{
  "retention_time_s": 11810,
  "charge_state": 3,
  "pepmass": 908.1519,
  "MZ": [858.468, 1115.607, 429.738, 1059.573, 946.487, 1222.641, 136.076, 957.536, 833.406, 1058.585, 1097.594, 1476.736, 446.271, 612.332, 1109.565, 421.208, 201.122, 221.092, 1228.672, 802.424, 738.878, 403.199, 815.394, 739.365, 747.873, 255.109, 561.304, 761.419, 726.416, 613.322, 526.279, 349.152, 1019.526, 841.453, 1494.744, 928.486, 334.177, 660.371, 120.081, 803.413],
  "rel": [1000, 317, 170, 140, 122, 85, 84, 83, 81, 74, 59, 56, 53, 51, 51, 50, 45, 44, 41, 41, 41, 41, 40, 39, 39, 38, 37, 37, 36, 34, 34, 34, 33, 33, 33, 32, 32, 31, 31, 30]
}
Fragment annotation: 446.271 -> y4 | 561.304 -> y5 | 660.371 -> y6 | 761.419 -> y7 | 858.468 -> y8 | 429.738 -> y8(2+) | 957.536 -> y9 | 1058.585 -> y10 | 1115.607 -> y11 | 221.092 -> b2 | 334.177 -> b3 | 421.208 -> b4 | 833.406 -> b8 | 946.487 -> b9 | 1059.573 -> b10 | 1222.641 -> b11 | 1494.744 -> b14 | 1097.594 -> y11-18 | 403.199 -> b4-18 | 815.394 -> b8-18 | 928.486 -> b9-18 | 1476.736 -> b14-18 | 201.122 -> int. IS | 349.152 -> int. YGQ | 136.076 -> Y immonium
Possible identities:
1. YGISPDSIILYGQSIGTVPTVDLASR (prob. 99%)
PTMs: none | Chemical formula: C122H196N30O40 | Theoretical neutral mass: 2721.4225 Da | Precursor error: +4.2 ppm | Backbone bonds with an ion: 16 of 25 | Source protein: Alpha/beta hydrolase domain-containing protein 17A (ABHD17A, Q96GS6) | Location: 177-202 | Taxon: Homo sapiens | Precursor neutral mass: 2721.434 Da | Residues the ladder does not order: Y1-G2, P5-I8, G12-S14, L23-R26

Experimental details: This sample is of Homo sapiens origin. Sample conditions: material: prostate tissue, FFPE radical prostatectomy; extract: whole cell protein extract, FASP digest; method: super-SILAC spike-in, SAX fractionation, Q Exactive. The peptides result from digestion with trypsin. MS2 fragmentation method: HCD.